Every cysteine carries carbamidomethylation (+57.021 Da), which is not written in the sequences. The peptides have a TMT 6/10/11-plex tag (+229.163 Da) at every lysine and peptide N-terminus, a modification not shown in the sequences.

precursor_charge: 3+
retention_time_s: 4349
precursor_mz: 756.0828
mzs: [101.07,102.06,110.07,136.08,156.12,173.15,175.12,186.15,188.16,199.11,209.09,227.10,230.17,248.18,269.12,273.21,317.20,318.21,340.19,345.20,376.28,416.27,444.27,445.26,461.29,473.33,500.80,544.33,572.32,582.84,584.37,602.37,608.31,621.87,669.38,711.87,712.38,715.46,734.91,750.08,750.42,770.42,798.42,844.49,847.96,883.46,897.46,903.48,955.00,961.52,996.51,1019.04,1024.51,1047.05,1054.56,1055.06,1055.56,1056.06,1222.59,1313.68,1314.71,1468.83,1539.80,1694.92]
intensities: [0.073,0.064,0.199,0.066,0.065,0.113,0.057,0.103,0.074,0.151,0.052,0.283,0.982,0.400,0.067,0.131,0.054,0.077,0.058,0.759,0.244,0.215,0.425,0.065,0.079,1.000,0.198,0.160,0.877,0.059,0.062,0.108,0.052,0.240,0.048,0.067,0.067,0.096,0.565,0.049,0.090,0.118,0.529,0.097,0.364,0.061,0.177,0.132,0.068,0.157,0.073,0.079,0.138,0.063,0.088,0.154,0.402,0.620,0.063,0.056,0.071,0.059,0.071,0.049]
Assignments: 376.28 is y1+; 473.33 is y2+; 602.37 is y3+; 715.46 is y4+; 844.49 is y5+; 500.80 is y6++; 621.87 is y8++; 1468.83 is y10+; 734.91 is y10++; 1694.92 is y12+; 847.96 is y12++; 961.52 is y14++; 345.20 is b1+; 444.27 is b2+; 572.32 is b3+; 669.38 is b4+; 798.42 is b5+; 1024.51 is b7+; 711.87 is b10++; 897.46 is b13++; 584.37 is y3-H2O+; 903.48 is y13-NH3++; 317.20 is a1+; 416.27 is a2+; 544.33 is a3+; 770.42 is a5+; 750.08 is parent-H2O+++; 199.11 is internal PE-CO; 209.09 is internal PE-H2O; 227.10 is internal PE; 340.19 is internal PEL; 101.07 is imm(Q); 102.06 is imm(E); 230.17 is cleaved tag; 712.38 is b10++ isotope; 750.42 is parent-H2O+++ isotope
Top candidate: DVQPEPELERELEPK, 99%
Molecular formula: C94[13C]8H166N22[15N]2O33
Calculated monoisotopic mass: 2265.2258 Da
Matched intensity: 72%
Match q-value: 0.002

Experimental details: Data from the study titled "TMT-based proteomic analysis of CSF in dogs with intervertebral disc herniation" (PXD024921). Sample from Canis lupus familiaris. CSF proteins (35 µg) reduced, alkylated, acetone-precipitated, trypsin-digested, TMT 10-plex labelled with pooled internal standard (131); nano-LC on 50 cm PepMap C18, 120 min gradient, Q Exactive Plus positive DDA Top8. Recorded for this sample: material: cerebrospinal fluid; multiplexed groups: intervertebral disc herniation and healthy control, with pooled internal standard. Proteolytic enzyme: trypsin. Spectra from Q Exactive Plus.